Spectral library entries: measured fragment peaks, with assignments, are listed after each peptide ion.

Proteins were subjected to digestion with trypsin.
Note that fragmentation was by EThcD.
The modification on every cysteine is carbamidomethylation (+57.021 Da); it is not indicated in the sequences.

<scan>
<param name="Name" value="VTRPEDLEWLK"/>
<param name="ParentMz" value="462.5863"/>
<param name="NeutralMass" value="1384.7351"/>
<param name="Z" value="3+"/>
<mz>178.313 178.320 201.123 332.185 338.204 346.182 348.197 389.698 430.256 445.118 455.922 456.256 515.329 531.348 559.297 572.350 585.304 588.369 592.287 599.860 600.343 601.345 607.814 608.316 610.325 617.306 643.836 696.387 715.370 743.416 787.406 813.424 828.451 870.445 913.483 924.517 957.493 1010.591 1254.677 1256.666</mz>
<i>20 100 9 32 27 31 10 15 17 76 56 68 16 12 10 26 35 16 14 10 33 36 10 15 10 16 12 11 26 10 18 48 10 22 9 12 31 10 30 16</i>
<annotation>"" "" "b2" "" "" "" "" "" "z3" "" "" "" "" "" "z4" "" "z9++" "" "" "" "c5" "" "" "" "" "" "y10++" "" "c6" "" "z6" "" "c7" "" "" "" "c8" "" "" "c10"</annotation>
</scan>
Confidence in the match: 99%

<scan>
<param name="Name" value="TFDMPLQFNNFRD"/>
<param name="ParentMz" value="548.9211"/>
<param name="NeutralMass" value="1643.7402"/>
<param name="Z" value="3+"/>
<mz>148.508 178.315 178.322 249.123 252.264 362.337 381.176 406.687 417.196 437.214 470.717 490.730 495.191 502.302 516.827 535.237 543.244 543.579 576.282 609.267 649.280 665.300 698.819 740.902 763.859 764.870 765.372 777.862 793.370 833.385 850.410 913.513 989.318 991.323 997.480 1038.500 1111.522 1265.581 1322.081 1485.719</mz>
<i>28 100 69 11 8 8 10 9 24 9 13 13 9 8 8 36 32 41 8 9 18 14 25 8 16 27 28 11 16 14 14 8 9 9 18 9 61 18 8 10</i>
<annotation>"" "" "" "b2" "" "" "c3" "y6++" "" "y3" "y7++" "" "b4" "" "" "z4" "parent-NH3+++" "parent-NH3+++ iso1" "" "c5" "z5" "y5" "y11++" "" "" "c12++" "c12++ iso1" "" "" "b7" "c7" "" "" "" "c8" "z8+H" "c9" "z10" "" ""</annotation>
</scan>
Confidence in the match: 99%

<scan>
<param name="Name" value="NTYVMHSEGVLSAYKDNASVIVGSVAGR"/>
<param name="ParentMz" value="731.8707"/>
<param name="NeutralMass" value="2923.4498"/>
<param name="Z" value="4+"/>
<mz>178.316 232.140 233.124 303.178 402.246 473.259 489.278 546.299 645.367 717.005 727.367 727.617 727.867 728.119 760.703 793.726 803.930 812.733 839.436 841.743 849.418 868.764 874.767 898.445 906.932 982.534 1084.509 1089.069 1098.521 1099.031 1150.587 1151.089 1227.107 1248.603 1265.644 1270.623 1347.173 1347.675 1384.185 1384.687</mz>
<i>52 19 13 25 15 12 19 73 25 12 14 12 22 13 36 84 16 25 14 13 17 15 16 22 19 16 16 12 12 55 15 23 31 12 15 15 16 34 54 100</i>
<annotation>"" "y2" "c2" "y3" "y4" "z5" "y5" "y6" "y7" "" "parent-H2O++++" "parent-NH3++++" "parent-NH3++++ iso1" "parent-NH3++++ iso2" "b21+++" "b22+++" "y16++" "b23+++" "z17++" "b24+++" "c15++" "" "b25+++" "b26+++" "c16++" "" "" "" "" "" "z23++" "z23++ iso1" "c23++" "c11" "z25++" "c24++" "b26++" "b26++ iso1" "c27++" "c27++ iso1"</annotation>
</scan>
Confidence in the match: 99%

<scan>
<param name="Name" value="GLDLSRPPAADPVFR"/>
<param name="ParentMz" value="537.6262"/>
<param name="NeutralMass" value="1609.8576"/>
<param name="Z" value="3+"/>
<mz>143.117 171.112 178.316 286.139 399.223 531.622 567.806 573.326 597.346 606.827 645.330 645.530 645.730 645.930 655.360 663.369 689.356 690.878 696.415 712.874 720.883 732.872 740.032 759.389 768.390 769.897 776.429 845.434 853.489 876.434 880.452 924.527 995.563 1006.547 1017.507 1046.018 1069.875 1075.551 1110.047 1453.779</mz>
<i>14 25 20 14 14 14 19 14 26 44 13 28 17 13 38 28 14 14 13 18 100 19 17 17 12 12 36 17 14 16 12 12 21 19 16 14 13 26 11 21</i>
<annotation>"a2" "b2" "" "b3" "b4" "parent-H2O+++" "" "" "" "y11++" "" "" "" "" "z12++" "y12++" "" "" "" "z13++" "y13++" "" "" "z7" "" "" "" "" "c8" "" "" "c9" "c10" "" "" "" "" "b11-H2O" "" "c14"</annotation>
</scan>
Confidence in the match: 99%

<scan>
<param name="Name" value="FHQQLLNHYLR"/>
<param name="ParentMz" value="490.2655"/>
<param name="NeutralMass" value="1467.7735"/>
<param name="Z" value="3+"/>
<mz>148.507 178.314 178.321 229.129 285.134 302.161 318.181 360.718 392.193 430.220 435.247 481.256 481.738 484.920 503.256 558.278 572.307 598.322 653.309 653.351 662.355 671.362 684.856 686.350 698.857 784.446 799.433 898.488 912.516 963.539 979.537 980.476 980.546 1035.547 1040.574 1168.633 1198.609 1295.356 1311.693 1410.737</mz>
<i>18 27 81 20 25 19 8 9 8 98 55 9 26 9 7 89 23 8 10 20 8 28 7 25 54 34 28 25 80 11 9 9 10 65 100 34 31 8 69 27</i>
<annotation>"" "" "" "" "b2" "c2" "" "" "" "c3" "z3" "" "" "" "" "c4" "z4" "" "" "z10++" "" "c5" "" "z5" "" "c6" "z6" "c7" "z7" "" "" "" "" "c8" "z8" "z9" "c9" "" "c10" ""</annotation>
</scan>
Confidence in the match: 99%